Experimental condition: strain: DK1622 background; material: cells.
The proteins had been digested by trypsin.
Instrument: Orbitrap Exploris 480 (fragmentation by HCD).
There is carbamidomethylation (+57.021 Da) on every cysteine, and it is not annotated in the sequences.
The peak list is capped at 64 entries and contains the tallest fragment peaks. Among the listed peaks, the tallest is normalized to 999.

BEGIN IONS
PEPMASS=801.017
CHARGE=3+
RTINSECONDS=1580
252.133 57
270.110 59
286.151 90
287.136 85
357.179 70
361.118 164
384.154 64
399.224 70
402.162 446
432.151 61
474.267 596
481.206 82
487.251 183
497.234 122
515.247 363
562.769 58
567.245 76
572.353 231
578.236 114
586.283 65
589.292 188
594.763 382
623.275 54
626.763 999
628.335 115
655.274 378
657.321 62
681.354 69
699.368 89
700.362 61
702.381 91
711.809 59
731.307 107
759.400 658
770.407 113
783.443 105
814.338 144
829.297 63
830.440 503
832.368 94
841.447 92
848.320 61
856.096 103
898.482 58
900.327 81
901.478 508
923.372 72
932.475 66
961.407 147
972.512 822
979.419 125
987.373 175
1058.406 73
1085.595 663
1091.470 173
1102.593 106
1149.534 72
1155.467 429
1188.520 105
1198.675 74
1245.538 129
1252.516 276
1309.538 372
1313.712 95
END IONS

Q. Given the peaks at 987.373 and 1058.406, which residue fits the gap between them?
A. The spacing of 71.033 matches alanine (A), whose residue mass is 71.037.

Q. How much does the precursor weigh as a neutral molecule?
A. By the relation M = (m/z − 1.00728) × 3, M is 2400.029 Da.

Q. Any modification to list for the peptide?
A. Yes, oxidation on M17 and oxidation on M20.

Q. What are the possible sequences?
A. ACEAEGLTFIGPPASAM(ox)DSM(ox)GEK
Reliability: 98%
Close rivals: none found

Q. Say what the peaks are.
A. 252.133 = int GPP; 361.118 = b3; 432.151 = b4; 567.245 = y5; 578.236 = y11(2+); 594.763 = y12-64(2+); 623.275 = y13-64(2+); 626.763 = y12(2+); 655.274 = y13(2+); 711.809 = y14(2+); 731.307 = b7; 814.338 = b8-18; 829.297 = y7; 923.372 = y9-64; 961.407 = b9-18; 979.419 = b9; 987.373 = y9; 1058.406 = y10; 1091.470 = y11-64; 1149.534 = b11; 1155.467 = y11; 1188.520 = y12-64; 1245.538 = y13-64; 1252.516 = y12; 1309.538 = y13
Probable co-eluting peptide: SAQDIIAAAGIDPTTR (2+, m/z 800.42): 287.136 = b3; 402.162 = b4; 474.267 = y4; 515.247 = b5; 589.292 = y5; 628.335 = b6; 699.368 = b7; 702.381 = y6; 759.400 = y7; 770.407 = b8; 830.440 = y8; 841.447 = b9; 901.478 = y9; 972.512 = y10; 1085.595 = y11; 1198.675 = y12; 1313.712 = y13